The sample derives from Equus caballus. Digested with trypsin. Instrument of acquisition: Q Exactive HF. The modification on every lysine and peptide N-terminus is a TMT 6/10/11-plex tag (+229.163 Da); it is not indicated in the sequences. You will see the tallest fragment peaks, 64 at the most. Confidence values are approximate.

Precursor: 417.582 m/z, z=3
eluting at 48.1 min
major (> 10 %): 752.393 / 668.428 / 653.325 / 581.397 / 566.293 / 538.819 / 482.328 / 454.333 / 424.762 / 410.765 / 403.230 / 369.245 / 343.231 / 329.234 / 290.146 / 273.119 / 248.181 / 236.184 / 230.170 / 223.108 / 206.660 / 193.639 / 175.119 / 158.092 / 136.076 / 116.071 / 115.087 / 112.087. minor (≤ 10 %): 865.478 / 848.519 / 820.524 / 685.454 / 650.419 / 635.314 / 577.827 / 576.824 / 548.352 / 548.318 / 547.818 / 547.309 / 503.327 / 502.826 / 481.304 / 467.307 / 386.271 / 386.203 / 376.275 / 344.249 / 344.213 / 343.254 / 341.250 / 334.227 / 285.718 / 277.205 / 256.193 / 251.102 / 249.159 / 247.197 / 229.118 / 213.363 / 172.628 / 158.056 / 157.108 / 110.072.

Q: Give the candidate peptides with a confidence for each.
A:
1) RLVSYLDR [very strong]

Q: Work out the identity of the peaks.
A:
112.09 → immonium R-NH3
136.08 → immonium Y
157.11 → y1-H2O
158.09 → y1-NH3
175.12 → y1
193.64 → b1++
223.11 → internal SY-CO
229.12 → internal LD
230.17 → tag ion
251.10 → internal SY
273.12 → y2-NH3
290.15 → y2
334.23 → b4-H2O++
343.23 → b4++
386.20 → y3-NH3
386.27 → b1
403.23 → y3
424.76 → b5++
481.30 → b6++
482.33 → b2-NH3
538.82 → b7++
566.29 → y4
581.40 → b3-NH3
635.31 → y5-H2O
653.33 → y5
668.43 → b4-NH3
685.45 → b4
752.39 → y6
820.52 → a5
848.52 → b5
865.48 → y7

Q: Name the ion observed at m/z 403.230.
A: The signal at m/z 403.230 is annotated y3: the last 3 residues (LDR), charge 1+.

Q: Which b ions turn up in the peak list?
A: b1, b4, b5, b6 and b7.

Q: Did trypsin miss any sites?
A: Cleavage did not occur after R1; the total is 1.